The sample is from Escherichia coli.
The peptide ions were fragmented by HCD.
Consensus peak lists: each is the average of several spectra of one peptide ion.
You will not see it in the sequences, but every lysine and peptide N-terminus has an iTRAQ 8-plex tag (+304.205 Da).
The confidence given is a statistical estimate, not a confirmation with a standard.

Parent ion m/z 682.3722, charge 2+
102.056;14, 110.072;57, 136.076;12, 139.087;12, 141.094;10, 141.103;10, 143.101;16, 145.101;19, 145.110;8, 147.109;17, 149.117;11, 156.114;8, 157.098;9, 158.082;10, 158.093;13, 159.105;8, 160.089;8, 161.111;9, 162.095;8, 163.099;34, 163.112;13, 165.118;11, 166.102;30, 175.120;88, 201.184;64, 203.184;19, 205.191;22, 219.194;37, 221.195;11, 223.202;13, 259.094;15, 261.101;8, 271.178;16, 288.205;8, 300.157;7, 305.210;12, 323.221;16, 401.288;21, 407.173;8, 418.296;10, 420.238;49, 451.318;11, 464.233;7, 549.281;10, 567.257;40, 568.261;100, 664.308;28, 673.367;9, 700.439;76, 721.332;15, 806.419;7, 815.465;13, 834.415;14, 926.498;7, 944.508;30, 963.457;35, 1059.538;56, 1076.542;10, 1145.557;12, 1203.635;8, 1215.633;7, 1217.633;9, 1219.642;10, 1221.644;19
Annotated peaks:
- 175.120: y1 +R
- 288.205: y2 +I
- 401.288: y3 +I
- 700.439: y6 +GLE
- 815.465: y7 +D
- 944.508: y8 +E
- 420.238: b1 +D
- 549.281: b2 +E
- 664.308: b3 +D
- 721.332: b4 +G
- 834.415: b5 +L
- 963.457: b6 +E
- 1076.542: b7 +I
- 158.093: y1-NH3
- 271.178: y2-NH3
- 926.498: y8-H2O
- 806.419: a5
- 673.367: precursor-H2O 2+
- 300.157: int. GLE
- 102.056: imm(E)
- 305.210: whole tag
Likeliest peptide: DEDGLEIIR
Certainty: near certain
Elemental formula: C51[13C]7H98N15[15N]O21
Intensity explained: 37%
Cleavages seen: 8 of 8
Residues the ladder does not order: none